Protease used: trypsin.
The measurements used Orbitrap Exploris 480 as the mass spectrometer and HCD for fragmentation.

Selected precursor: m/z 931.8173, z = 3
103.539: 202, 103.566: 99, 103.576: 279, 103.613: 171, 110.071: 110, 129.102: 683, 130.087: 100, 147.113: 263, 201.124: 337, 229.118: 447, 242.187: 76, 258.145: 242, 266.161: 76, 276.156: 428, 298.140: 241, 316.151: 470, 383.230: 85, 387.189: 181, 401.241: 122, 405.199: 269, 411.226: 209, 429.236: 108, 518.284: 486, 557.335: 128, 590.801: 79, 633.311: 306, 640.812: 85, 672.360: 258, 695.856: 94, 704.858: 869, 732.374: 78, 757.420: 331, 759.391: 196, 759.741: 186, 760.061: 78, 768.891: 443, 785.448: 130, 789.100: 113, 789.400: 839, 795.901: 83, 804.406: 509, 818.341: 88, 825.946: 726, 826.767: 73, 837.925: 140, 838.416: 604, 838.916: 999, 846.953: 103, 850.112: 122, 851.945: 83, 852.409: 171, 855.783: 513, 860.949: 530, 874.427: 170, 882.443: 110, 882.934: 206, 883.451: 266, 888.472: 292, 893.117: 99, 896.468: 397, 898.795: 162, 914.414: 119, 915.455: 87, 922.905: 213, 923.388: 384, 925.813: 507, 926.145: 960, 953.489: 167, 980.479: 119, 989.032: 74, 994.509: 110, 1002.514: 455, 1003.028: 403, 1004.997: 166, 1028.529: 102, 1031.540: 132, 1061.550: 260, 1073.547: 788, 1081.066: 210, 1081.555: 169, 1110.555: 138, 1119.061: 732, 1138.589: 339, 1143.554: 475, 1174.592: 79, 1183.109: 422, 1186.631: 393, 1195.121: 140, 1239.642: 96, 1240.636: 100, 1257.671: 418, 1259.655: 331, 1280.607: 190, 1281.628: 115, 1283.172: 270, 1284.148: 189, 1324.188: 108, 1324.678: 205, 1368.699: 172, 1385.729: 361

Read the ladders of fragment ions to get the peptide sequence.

For precursor m/z 931.8173 and charge 3+: neutral mass 2792.430 Da.

y ladder as read from the C-terminus, with water plus a proton (19.018) as the base:
y1 147.113: +128.095 = K
y2 276.156: +129.043 = E
y3 405.199: +129.043 = E
y4 518.284: +113.085 = L/I
y5 633.311: +115.027 = D
y6 732.374: +99.063 = V
y7 789.400: +57.026 = G
y8 888.472: +99.072 = V
y9 1002.514: +114.042 = N
y10 1073.547: +71.033 = A
y11 1186.631: +113.084 = L/I
y12 1257.671: +71.040 = A
y13 1385.729: +128.058 = Q
MH+ - last y ion: 1407.71 = a gap of unknown composition

b series, N-terminal residue first, counted from a proton (1.007):
b2 229.118: +228.111 = tentatively D + L/I, or E + V, or M + P, order unknown
b3 316.151: +87.033 = S
b4 429.236: +113.085 = L/I
b5 557.335: +128.099 = K
b6 672.360: +115.025 = D
b7 785.448: +113.088 = L/I
b9 1028.529: +243.081 = tentatively D + Q, or E + N, or G + W, order unknown
b10 1143.554: +115.025 = D
b11 1280.607: +137.053 = H

b 1280.607 plus y 1385.729 differs from the neutral mass plus two protons by 128.11 = K

Reading, N- to C-terminus: [228.111 Da]SLKDL[243.081 Da]DHKQALANVGVDLEEK (unresolved stretches are given as masses). Any L could be I.

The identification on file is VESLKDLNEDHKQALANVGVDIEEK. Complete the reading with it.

228.111: VE, 228.111 by calculation
243.081: NE, 243.086 by calculation
The whole peptide comes to 2792.419 Da, against 2792.430 measured.

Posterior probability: 99%
Fragment assignments: 110.07 [imm H] | 129.10 [y1-H2O] | 130.09 [y1-NH3] | 147.11 [y1] | 201.12 [a2] | 229.12 [b2] | 242.19 [internal LK] | 258.15 [y2-H2O] | 266.16 [internal HK] | 276.16 [y2] | 298.14 [b3-H2O] | 316.15 [b3] | 387.19 [y3-H2O] | 401.24 [a4] | 405.20 [y3] | 411.23 [b4-H2O] | 429.24 [b4] | 518.28 [y4] | 557.34 [b5] | 633.31 [y5] | 640.81 [b11²⁺] | 672.36 [b6] | 695.86 [b12-H2O²⁺] | 704.86 [b12²⁺] | 732.37 [y6] | 757.42 [y14²⁺] | 768.89 [b13²⁺] | 785.45 [b7] | 789.40 [y7] | 795.90 [b14-NH3²⁺] | 804.41 [b14²⁺] | 825.95 [y15²⁺] | 826.77 [y22³⁺] | 851.95 [b15-H2O²⁺] | 855.78 [y23³⁺] | 860.95 [b15²⁺] | 883.45 [y16²⁺] | 888.47 [y8] | 896.47 [b16²⁺] | 898.80 [y24³⁺] | 925.81 [prec-H2O³⁺] | 926.15 [prec-NH3³⁺] | 953.49 [b17²⁺] | 994.51 [b18-NH3²⁺] | 1002.51 [y9] | 1003.03 [b18²⁺] | 1005.00 [y18²⁺] | 1028.53 [b9] | 1031.54 [b19²⁺] | 1061.55 [y19²⁺] | 1073.55 [y10] | 1081.07 [b20²⁺] | 1110.56 [y20-NH3²⁺] | 1119.06 [y20²⁺] | 1138.59 [b21²⁺] | 1143.55 [b10] | 1174.59 [y21-NH3²⁺] | 1183.11 [y21²⁺] | 1186.63 [y11] | 1195.12 [b22²⁺] | 1239.64 [y22²⁺] | 1240.64 [y12-NH3] | 1257.67 [y12] | 1259.66 [b23²⁺] | 1280.61 [b11] | 1283.17 [y23²⁺] | 1324.19 [b24²⁺] | 1368.70 [y13-NH3] | 1385.73 [y13]